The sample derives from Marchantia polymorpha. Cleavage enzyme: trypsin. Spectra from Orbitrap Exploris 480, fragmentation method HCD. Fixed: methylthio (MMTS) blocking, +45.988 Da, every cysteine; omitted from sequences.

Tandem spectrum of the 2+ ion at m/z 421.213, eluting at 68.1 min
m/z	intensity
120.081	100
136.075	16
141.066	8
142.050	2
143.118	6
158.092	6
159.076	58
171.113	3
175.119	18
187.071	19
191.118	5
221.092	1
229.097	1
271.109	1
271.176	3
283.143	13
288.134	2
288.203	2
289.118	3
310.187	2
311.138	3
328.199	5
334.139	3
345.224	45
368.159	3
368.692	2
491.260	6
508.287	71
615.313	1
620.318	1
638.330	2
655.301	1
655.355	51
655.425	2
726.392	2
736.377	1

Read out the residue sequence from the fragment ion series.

Precursor at m/z 421.213 and 2+, hence neutral mass 840.411 Da.

y series read C-terminus first; origin at water plus a proton (19.018):
y1 175.119: +156.101 = R
y2 288.203: +113.084 = L/I
y3 345.224: +57.021 = G
y4 508.287: +163.063 = Y
y5 655.355: +147.068 = F
y6 726.392: +71.037 = A
Last y -> MH+ (whole peptide): 115.03 = D

b ladder as read from the N-terminus, with a proton (1.007) as the base:
b(n) 187.071: +186.064 = possibly W, or A + D, or E + G
b(n) 334.139: +147.068 = F

Match: DAFYGIR, calculated mass 840.413 Da. The masses do not tell L from I, so that choice is not read from the ladders.

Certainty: almost certain, 99%
Marked peaks: 120.081 -> imm. F | 136.075 -> imm. Y | 143.118 -> internal-GI-28 | 158.092 -> y1-17 | 159.076 -> a2 | 171.113 -> internal-GI | 175.119 -> y1 | 187.071 -> b2 | 221.092 -> internal-YG | 271.176 -> y2-17 | 283.143 -> internal-FY-28 | 288.203 -> y2 | 311.138 -> internal-FY | 328.199 -> y3-17 | 334.139 -> b3 | 345.224 -> y3 | 368.159 -> internal-FYG | 491.260 -> y4-17 | 508.287 -> y4 | 638.330 -> y5-17 | 655.355 -> y5 | 726.392 -> y6